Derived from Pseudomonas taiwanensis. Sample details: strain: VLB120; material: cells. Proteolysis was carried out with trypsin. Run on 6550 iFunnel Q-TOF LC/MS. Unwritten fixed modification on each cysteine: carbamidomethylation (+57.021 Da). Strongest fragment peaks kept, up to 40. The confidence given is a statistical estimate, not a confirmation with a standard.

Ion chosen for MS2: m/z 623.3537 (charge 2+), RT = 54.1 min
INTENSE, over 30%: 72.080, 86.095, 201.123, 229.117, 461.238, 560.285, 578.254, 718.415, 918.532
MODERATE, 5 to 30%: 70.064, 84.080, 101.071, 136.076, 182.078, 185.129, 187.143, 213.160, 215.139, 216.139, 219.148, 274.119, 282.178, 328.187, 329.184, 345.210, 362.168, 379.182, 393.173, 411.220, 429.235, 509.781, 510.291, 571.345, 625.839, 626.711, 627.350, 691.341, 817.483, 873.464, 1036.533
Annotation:
ion	m/z
y5	571.345
y6 +F	718.415
y7 +V	817.483
y8 +T	918.532
b2 +DL	229.117
b3 +V	328.187
b4 +T	429.235
b4-H2O	411.220
b5-H2O	510.291
a2	201.123
LV internal	213.160
immonium P	70.064
immonium V	72.080
immonium K-NH3	84.080
immonium L/I	86.095
Match: DLVTVFPEVVK
How sure: 99%
Mods: none
Chemical formula: C59H96N12O17
Precursor error: -7.1 ppm
Intensity explained: 52%
Measured neutral mass: 1244.693 Da
Order not fixed by the main ion series: D1-L2, P7-K11